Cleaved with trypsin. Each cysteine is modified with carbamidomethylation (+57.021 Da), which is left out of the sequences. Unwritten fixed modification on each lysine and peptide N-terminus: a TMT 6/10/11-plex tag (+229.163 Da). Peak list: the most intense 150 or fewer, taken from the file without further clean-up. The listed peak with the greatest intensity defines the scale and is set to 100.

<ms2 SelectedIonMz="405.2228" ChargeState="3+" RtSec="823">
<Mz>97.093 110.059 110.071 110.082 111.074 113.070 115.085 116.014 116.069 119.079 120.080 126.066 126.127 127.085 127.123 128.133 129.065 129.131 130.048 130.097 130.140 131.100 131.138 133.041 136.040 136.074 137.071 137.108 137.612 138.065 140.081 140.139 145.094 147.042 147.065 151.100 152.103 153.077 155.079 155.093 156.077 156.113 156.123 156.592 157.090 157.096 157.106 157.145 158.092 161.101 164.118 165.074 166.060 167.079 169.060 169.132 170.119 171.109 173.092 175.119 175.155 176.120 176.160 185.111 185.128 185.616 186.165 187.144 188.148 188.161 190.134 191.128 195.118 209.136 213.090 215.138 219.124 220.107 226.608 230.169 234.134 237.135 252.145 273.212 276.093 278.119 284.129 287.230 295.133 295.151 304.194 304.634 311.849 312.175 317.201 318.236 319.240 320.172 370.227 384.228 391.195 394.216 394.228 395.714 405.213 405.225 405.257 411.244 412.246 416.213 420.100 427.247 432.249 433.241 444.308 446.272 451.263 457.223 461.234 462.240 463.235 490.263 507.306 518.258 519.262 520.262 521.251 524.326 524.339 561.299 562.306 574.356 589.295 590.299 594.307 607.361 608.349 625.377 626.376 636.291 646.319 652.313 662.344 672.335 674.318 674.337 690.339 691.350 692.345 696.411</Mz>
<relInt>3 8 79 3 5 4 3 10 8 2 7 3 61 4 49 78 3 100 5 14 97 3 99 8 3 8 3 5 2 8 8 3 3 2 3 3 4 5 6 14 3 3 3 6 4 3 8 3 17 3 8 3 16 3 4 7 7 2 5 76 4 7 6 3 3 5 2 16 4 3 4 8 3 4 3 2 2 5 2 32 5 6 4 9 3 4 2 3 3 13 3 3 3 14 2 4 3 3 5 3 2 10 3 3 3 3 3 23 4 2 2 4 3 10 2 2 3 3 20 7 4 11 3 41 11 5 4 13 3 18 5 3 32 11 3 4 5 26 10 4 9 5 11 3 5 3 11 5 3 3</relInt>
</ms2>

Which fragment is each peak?
| m/z | ion |
|---|---|
| 175.119 | y_1 |
| 312.175 | y_2 |
| 156.592 | y_2++ |
| 411.244 | y_3 |
| 524.326 | y_4 |
| 625.377 | y_5 |
| 696.411 | y_6 |
| 461.234 | b_2 |
| 518.258 | b_3 |
| 589.295 | b_4 |
| 690.339 | b_5 |
| 157.106 | y_1-H2O |
| 158.092 | y_1-NH3 |
| 295.151 | y_2-NH3 |
| 394.216 | y_3-NH3 |
| 507.306 | y_4-NH3 |
| 607.361 | y_5-H2O |
| 608.349 | y_5-NH3 |
| 672.335 | b_5-H2O |
| 273.212 | a_1 |
| 433.241 | a_2 |
| 490.263 | a_3 |
| 561.299 | a_4 |
| 662.344 | a_5 |
| 405.225 | precursor+++ |
| 129.065 | internal GA |
| 155.079 | internal AT-H2O |
| 173.092 | internal AT |
| 187.144 | internal TI-CO |
| 215.138 | internal TI |
| 237.135 | internal VH |
| 451.263 | internal TIVH |
| 110.071 | Imm-H |
| 133.041 | Imm-C(cam) |
| 230.169 | whole tag |
| 126.127 | reporter |
| 127.123 | reporter |
| 128.133 | reporter |
| 129.131 | reporter |
| 130.140 | reporter |
| 131.138 | reporter |
| 111.074 | Imm-H M+1 |
| 157.096 | y_2++ M+1 |
| 176.120 | y_1 M+1 |
| 188.148 | internal TI-CO M+1 |
| 412.246 | y_3 M+1 |
| 462.240 | b_2 M+1 |
| 519.262 | b_3 M+1 |
| 520.262 | b_3 M+2 |
| 562.306 | a_4 M+1 |
| 590.299 | b_4 M+1 |
| 626.376 | y_5 M+1 |

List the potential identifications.
ACGATIVHR (0.90)

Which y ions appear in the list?
y1, y2, y3, y4, y5 and y6.

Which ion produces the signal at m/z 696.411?
mz=696.411; ion=y_6; description=the last 6 residues (ATIVHR), charge 1+

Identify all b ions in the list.
b2, b3, b4 and b5.

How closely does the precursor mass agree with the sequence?
Using the theoretical m/z of 405.2273, one obtains an error of -11.1 ppm.